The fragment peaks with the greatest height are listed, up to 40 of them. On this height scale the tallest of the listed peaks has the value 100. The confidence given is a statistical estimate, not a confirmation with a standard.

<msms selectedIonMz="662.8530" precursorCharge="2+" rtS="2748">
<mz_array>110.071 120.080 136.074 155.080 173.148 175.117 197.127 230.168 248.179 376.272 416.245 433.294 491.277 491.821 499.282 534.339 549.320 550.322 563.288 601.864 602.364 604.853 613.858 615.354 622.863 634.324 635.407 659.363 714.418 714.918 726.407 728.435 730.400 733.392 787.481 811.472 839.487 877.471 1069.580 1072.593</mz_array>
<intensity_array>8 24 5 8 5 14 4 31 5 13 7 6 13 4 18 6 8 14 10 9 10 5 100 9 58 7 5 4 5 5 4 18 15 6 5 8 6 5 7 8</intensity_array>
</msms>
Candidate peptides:
1. [TMT6plex]-WT[Phospho]LGGIVNR: 99%
PTMs: a TMT 6/10/11-plex tag on the N-terminus and phosphorylation on T2 | Molecular formula: C54[13C]4H95N15[15N]O17P | Theoretical neutral mass: 1323.6903 Da | Precursor error: +0.8 ppm | Matched intensity: 43% | Bond coverage: 4 of 8 | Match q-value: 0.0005 | Precursor neutral mass: 1323.691 Da
Ion assignments: 175.117 y1, 615.354 y6, 728.435 y7, 416.245 b1, 811.472 y8-H3PO4, 499.282 b2-H3PO4, 726.407 b5-H3PO4, 839.487 b6-H3PO4, 613.858 prec-H3PO4^2+, 230.168 cleaved tag

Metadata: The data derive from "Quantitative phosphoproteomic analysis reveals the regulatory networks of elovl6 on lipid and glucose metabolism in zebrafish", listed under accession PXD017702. Organism of origin: Danio rerio. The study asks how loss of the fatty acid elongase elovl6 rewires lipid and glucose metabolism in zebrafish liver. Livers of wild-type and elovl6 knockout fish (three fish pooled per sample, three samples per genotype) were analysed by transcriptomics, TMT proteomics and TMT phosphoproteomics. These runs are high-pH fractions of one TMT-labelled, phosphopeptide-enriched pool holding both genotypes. Liver lysis in 8 M urea, trypsin digestion, TMT labelling and pooling, high-pH reverse-phase fractionation into 6 fractions, IMAC phosphopeptide enrichment; nanoLC (EASY-nLC 1000) Q Exactive Plus DDA, HCD. Experimental condition: material: liver; extract: IMAC phosphopeptide enrichment; tmt mix: wild type and elovl6 knockout livers. Cleavage enzyme: trypsin. For these measurements the instrument was Q Exactive Plus and fragmentation was done by HCD.